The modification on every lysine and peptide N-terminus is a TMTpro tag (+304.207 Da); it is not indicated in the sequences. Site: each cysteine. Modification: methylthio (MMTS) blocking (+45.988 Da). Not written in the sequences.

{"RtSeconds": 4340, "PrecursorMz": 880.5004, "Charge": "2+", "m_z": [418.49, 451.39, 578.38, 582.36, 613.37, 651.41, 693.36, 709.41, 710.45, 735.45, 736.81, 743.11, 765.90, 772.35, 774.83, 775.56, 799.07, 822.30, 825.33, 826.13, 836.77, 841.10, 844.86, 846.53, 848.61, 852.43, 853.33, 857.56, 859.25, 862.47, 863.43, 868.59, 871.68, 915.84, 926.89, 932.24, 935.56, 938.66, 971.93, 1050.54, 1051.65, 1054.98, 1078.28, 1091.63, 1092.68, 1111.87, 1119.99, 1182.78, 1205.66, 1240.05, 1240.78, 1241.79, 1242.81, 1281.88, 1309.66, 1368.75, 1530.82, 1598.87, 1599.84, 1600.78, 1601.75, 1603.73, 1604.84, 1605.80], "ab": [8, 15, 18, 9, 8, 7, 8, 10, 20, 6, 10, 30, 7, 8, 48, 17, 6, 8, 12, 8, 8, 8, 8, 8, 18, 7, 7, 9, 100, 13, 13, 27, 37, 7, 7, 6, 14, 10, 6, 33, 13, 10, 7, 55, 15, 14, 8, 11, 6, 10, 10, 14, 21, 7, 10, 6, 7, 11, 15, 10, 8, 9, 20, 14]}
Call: SSVMLLDQMK 0.99
Modifications: only the fixed ones
Formula: C64[13C]14H136N14[15N]4O22S2
Precursor error: -0.4 ppm
Share of listed intensity explained: 25%
From protein: Protein Aster-B (GRAMD1B, Q3KR37)
Location: 702-711
Protein's organism: Homo sapiens
Measured neutral mass: 1758.986 Da
Residues the ladder does not order: none
Assigned peaks: 451.39 = y1; 578.38 = b3; 582.36 = y2; 693.36 = y3-NH3; 709.41 = b4; 710.45 = y3; 825.33 = y4; 871.68 = precursor-H2O²⁺; 935.56 = b6; 938.66 = y5; 1050.54 = b7; 1051.65 = y6; 1182.78 = y7; 1281.88 = y8; 1309.66 = b9; 1368.75 = y9

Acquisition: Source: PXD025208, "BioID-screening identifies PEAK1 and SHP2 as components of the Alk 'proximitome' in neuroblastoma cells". Sample species: Homo sapiens. Streptavidin pull-down of biotinylated proteins, on-bead LysC/trypsin digestion, TMTpro 16-plex labelling, high-pH reversed-phase fractionation into 5 fractions; nanoLC C18 on Orbitrap Fusion Lumos, SPS-MS3 reporter quantitation. The sample: strain: neuroblastoma cell line expressing inducible ALK-BirA*; material: cells; extract: streptavidin pull-down of biotinylated proteins. Protein cleavage by trypsin. Measured on Orbitrap Fusion Lumos (CID). MS2 resolution: low (0.5 m/z tolerance).